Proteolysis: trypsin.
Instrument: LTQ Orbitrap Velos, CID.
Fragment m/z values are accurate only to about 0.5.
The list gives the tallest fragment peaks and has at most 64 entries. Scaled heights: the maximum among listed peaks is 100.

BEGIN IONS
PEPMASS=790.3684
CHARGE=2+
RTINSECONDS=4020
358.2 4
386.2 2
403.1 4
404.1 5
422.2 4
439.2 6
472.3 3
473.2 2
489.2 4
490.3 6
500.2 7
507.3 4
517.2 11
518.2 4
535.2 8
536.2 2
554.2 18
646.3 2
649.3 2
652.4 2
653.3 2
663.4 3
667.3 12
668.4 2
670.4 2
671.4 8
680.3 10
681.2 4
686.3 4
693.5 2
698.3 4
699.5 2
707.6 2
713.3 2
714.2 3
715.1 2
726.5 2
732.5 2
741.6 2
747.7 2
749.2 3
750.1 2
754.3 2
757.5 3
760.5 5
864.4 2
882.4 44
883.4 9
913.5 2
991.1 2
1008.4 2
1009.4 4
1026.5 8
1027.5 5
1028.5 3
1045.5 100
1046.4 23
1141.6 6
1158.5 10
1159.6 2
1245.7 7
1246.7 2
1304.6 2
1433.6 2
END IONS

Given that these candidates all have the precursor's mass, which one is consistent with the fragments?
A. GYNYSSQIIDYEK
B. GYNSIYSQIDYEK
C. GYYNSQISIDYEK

Answer B: GYNSIYSQIDYEK.

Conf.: 99%
Peak identities:
| m/z | ion |
|---|---|
| 404.1 | b4-18 |
| 439.2 | y3 |
| 507.3 | a5 |
| 517.2 | b5-18 |
| 535.2 | b5 |
| 554.2 | y4 |
| 667.3 | y5 |
| 668.4 | y5 13C |
| 680.3 | b6-18 or y11^2 |
| 698.3 | b6 |
| 699.5 | b6 13C |
| 864.4 | y7-18 |
| 882.4 | y7 |
| 883.4 | y7 13C |
| 913.5 | b8 |
| 1008.4 | b9-18 |
| 1009.4 | b9-17 |
| 1026.5 | b9 |
| 1045.5 | y8 |
| 1046.4 | y8 13C |
| 1158.5 | y9 |
| 1159.6 | y9 13C |
| 1245.7 | y10 |
| 1246.7 | y10 13C |
| 1304.6 | b11 |
| 1433.6 | b12 |